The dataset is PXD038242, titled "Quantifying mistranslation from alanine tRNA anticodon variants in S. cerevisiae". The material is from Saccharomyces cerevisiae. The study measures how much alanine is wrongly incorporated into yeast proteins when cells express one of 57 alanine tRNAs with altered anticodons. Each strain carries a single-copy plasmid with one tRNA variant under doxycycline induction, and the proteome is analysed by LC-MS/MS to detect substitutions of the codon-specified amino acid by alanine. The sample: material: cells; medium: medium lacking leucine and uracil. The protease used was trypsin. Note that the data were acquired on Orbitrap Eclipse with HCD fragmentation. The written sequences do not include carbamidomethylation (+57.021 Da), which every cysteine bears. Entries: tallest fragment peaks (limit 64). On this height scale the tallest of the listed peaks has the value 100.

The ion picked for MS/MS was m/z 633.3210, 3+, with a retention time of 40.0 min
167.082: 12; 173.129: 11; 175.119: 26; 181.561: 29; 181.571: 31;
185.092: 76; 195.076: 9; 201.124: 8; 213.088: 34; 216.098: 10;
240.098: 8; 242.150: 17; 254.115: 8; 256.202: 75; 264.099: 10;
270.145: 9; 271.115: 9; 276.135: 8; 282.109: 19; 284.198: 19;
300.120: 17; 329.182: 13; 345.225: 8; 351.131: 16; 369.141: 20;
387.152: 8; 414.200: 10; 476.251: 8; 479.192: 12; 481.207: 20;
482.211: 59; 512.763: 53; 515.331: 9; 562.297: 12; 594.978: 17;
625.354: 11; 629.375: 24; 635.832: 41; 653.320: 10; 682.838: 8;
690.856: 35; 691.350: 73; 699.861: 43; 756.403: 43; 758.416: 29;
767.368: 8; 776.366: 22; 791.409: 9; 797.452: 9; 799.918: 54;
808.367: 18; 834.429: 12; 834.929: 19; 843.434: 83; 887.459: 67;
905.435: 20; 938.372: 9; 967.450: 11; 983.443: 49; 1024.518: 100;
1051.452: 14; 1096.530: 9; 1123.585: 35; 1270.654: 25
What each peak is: 175.119 y1 +R, 345.225 y2 +K(+42.01), 515.331 y3 +K(+42.01), 629.375 y4 +N, 758.416 y5 +E, 887.459 y6 +E, 1024.518 y7 +H, 512.763 y7(2+), 1123.585 y8 +V, 562.297 y8(2+), 1270.654 y9 +F, 635.832 y9(2+), 699.861 y10(2+) +Q, 756.403 y11(2+) +I, 799.918 y12(2+) +S, 843.434 y13(2+) +S, 594.978 y14(3+) +P, 213.088 b2 +DP, 300.120 b3 +S, 387.152 b4 +S, 690.856 y10-18(2+), 691.350 y10-17(2+), 791.409 y12-17(2+), 834.429 y13-18(2+), 834.929 y13-17(2+), 195.076 b2-18, 282.109 b3-18, 369.141 b4-18, 185.092 a2, 173.129 int. SI-28, 201.124 int. SI, 242.150 int. IQ, 276.135 int. QF, 329.182 int. SIQ, 414.200 int. ENK(+42.01), 476.251 int. SIQF
Ranking:
* DPSSIQFVHEENK(+42.01)K(+42.01)R - 85%
Molecular formula: C82H128N24O28
Mass error: +4.3 ppm
Share of listed intensity explained: 67%
Backbone bonds with an ion: 14 of 14
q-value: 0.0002
From protein: Glucan 1,3-beta-glucosidase I/II (EXG1, P23776)
Position in protein: 26-40
Species: Saccharomyces cerevisiae
Precursor neutral mass: 1896.941 Da
Residues whose order the peaks leave open: none